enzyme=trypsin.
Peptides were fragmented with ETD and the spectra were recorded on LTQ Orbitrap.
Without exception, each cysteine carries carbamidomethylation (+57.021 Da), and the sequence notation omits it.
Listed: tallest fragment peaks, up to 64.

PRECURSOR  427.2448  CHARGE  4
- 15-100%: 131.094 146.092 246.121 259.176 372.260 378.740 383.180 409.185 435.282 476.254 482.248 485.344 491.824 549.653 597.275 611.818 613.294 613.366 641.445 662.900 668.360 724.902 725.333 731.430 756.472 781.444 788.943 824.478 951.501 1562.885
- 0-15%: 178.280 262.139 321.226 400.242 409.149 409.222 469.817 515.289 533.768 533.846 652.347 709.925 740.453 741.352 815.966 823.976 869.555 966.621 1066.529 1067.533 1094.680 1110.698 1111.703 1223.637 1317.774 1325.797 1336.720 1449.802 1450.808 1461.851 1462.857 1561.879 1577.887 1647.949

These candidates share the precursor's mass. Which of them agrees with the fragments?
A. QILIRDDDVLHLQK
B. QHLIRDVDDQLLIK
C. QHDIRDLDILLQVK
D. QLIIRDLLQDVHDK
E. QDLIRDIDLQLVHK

Option D: QLIIRDLLQDVHDK. Matched c and z ions: 19 for A, 5 for B, 5 for C, 32 for D and 5 for E.

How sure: 0.99
Annotated peaks:
  131.094 z1
  146.092 c1
  246.121 z2
  259.176 c2
  262.139 y2
  321.226 c5^2+
  372.260 c3
  378.740 c6^2+
  383.180 z3
  435.282 c7^2+
  476.254 z8^2+
  482.248 z4
  485.344 c4
  491.824 c8^2+
  533.768 z9^2+
  597.275 z5
  611.818 z10^2+
  613.294 y5
  613.366 c10^2+
  641.445 c5
  662.900 c11^2+
  668.360 z11^2+
  724.902 z12^2+
  725.333 z6
  731.430 c12^2+
  741.352 y6
  756.472 c6
  781.444 z13^2+
  788.943 c13^2+
  869.555 c7
  951.501 z8
  1066.529 z9
  1067.533 z9+H
  1110.698 c9
  1111.703 c9 13C
  1223.637 z10+H
  1336.720 z11+H
  1449.802 z12+H
  1450.808 z12+H 13C
  1461.851 c12
  1462.857 c12 13C
  1561.879 z13
  1562.885 z13+H